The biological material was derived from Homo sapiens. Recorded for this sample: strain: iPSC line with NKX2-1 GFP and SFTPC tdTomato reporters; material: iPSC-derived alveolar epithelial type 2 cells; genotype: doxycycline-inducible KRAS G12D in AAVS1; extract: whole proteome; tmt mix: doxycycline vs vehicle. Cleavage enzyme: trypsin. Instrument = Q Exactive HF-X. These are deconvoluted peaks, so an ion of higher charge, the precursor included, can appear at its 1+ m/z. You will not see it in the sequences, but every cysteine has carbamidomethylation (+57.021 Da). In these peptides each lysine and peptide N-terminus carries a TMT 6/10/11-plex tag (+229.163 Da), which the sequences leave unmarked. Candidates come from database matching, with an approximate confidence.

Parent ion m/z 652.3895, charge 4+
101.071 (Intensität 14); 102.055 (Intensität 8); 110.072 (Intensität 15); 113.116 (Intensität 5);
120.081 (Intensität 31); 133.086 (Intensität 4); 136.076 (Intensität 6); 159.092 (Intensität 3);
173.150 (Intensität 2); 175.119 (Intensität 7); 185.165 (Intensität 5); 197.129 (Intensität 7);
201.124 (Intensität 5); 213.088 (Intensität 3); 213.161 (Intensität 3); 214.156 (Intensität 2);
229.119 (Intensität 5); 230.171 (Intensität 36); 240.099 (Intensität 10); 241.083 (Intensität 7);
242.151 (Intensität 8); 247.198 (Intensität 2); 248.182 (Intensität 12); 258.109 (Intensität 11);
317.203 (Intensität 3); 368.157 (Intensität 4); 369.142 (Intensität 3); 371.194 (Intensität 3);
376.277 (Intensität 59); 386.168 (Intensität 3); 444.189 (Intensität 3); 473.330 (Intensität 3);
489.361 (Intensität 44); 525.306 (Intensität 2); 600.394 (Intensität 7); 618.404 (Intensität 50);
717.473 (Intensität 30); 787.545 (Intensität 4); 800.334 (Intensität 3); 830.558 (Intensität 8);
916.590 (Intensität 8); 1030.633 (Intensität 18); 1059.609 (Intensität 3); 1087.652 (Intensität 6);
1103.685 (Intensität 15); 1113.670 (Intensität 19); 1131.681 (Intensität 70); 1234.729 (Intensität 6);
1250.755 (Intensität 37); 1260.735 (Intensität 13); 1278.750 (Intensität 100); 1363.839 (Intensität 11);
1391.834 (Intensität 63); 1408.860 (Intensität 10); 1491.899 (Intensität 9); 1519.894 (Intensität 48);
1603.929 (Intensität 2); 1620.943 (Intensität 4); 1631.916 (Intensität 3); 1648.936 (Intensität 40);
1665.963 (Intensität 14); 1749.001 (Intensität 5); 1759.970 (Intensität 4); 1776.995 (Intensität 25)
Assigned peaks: 376.277 y1 +K, 489.361 y2 +L, 618.404 y3 +E, 717.473 y4 +V, 830.558 y5 +L, 1087.652 y7 +EQ, 317.203 b1 +S, 787.545 b3 +LK, 916.590 b4 +E, 1030.633 b5 +N, 1131.681 b6 +T, 1278.750 b7 +F, 1391.834 b8 +L, 1519.894 b9 +Q, 1648.936 b10 +E, 1776.995 b11 +Q, 1059.609 b14 2+ +LVE, 600.394 y3-H2O, 1113.670 b6-H2O, 1260.735 b7-H2O, 1631.916 b10-NH3, 1759.970 b11-NH3, 1103.685 a6, 1250.755 a7, 1363.839 a8, 1491.899 a9, 1620.943 a10, 1749.001 a11, 185.165 internal LV-CO, 201.124 internal VE-CO, 213.161 internal LV, 214.156 internal LQ-CO, 229.119 internal VE, 240.099 internal QE-H2O, 242.151 internal LQ, 258.109 internal QE, 368.157 internal QEQ-H2O, 371.194 internal LQE, 386.168 internal QEQ, 101.071 Imm-Q, 102.055 Imm-E, 120.081 Imm-F, 230.171 tag ion
Putative IDs: {"SLKENTFLQEQLVELK": "99%"}
Modified residues: only the fixed ones | Elemental formula: C110[13C]12H203N24[15N]3O34 | Theoretical neutral mass: 2605.5299 Da | Share of listed intensity explained: 88% | Backbone bonds with an ion: 14 of 15 | Protein: Golgin subfamily A member 4 (GOLGA4, Q13439) | Location: 1146-1161 | Precursor neutral mass: 2605.529 Da | Order not shown by the fragments: L2-K3